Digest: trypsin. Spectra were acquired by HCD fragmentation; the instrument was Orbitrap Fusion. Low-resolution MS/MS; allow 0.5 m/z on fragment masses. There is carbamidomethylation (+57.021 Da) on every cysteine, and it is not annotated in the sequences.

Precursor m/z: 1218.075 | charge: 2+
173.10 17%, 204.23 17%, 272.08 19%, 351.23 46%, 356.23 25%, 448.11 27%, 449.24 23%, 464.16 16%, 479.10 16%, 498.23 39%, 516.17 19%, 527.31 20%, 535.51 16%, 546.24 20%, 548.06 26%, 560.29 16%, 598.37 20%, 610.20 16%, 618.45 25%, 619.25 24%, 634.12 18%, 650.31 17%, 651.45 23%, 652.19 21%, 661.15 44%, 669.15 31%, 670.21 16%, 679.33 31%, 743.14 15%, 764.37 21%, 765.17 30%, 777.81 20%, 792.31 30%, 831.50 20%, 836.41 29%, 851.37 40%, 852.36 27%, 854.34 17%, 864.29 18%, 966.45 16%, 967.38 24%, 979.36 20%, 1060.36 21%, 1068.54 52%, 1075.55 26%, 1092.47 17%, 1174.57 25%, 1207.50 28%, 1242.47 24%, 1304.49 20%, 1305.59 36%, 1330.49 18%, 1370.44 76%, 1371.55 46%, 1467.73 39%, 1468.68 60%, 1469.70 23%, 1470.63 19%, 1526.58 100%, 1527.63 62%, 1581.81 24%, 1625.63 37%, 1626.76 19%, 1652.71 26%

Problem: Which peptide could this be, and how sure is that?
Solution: SIADEYMVGVYDIQSNDAIFGK
Match confidence: very strong, 99%

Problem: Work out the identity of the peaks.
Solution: 1526.58 -> y14; 1370.44 -> y12; 1527.63 -> y14+i; 1371.55 -> y12+i; 351.23 -> y3; 661.15 -> b6-18; 851.37 -> y8; 498.23 -> b5-18; 1625.63 -> y15; 679.33 -> b6; 792.31 -> b7-18; 1207.50 -> y11; 852.36 -> y8+i; 1075.55 -> y10-17; 1174.57 -> y21^2; 764.37 -> y7; 979.36 -> y9; 1626.76 -> y15+i; 516.17 -> b5; 272.08 -> b3; 173.10 -> a2; 204.23 -> y2; 1092.47 -> y10; 650.31 -> y6; 966.45 -> b9; 464.16 -> y4